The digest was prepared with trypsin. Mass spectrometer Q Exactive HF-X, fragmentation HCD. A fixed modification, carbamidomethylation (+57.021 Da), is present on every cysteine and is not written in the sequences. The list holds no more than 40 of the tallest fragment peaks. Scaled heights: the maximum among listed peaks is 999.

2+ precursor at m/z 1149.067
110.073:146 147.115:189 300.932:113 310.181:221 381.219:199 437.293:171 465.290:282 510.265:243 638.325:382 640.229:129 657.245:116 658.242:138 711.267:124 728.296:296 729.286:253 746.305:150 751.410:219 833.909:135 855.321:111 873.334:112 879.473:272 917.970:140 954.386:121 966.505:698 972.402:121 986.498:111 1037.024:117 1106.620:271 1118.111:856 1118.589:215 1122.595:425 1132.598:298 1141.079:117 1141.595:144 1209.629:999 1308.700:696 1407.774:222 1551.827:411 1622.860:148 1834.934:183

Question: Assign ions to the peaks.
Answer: 147.12 -> y1 | 310.18 -> y2 | 381.22 -> y3 | 510.27 -> y4 | 638.33 -> y5 | 751.41 -> y6 | 879.47 -> y8 | 966.51 -> y9 | 1122.60 -> y11 | 1209.63 -> y12 | 1308.70 -> y13 | 1407.77 -> y14 | 1551.83 -> y16 | 1622.86 -> y17 | 746.31 -> b7 | 658.24 -> b6-17 | 728.30 -> b7-18 | 729.29 -> b7-17 | 873.33 -> b9-17 | 972.40 -> b10-17

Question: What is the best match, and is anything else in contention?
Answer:
- ETTDNNAGSVVSGVSGAIQEAYK [very high]

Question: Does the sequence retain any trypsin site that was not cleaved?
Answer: No, none.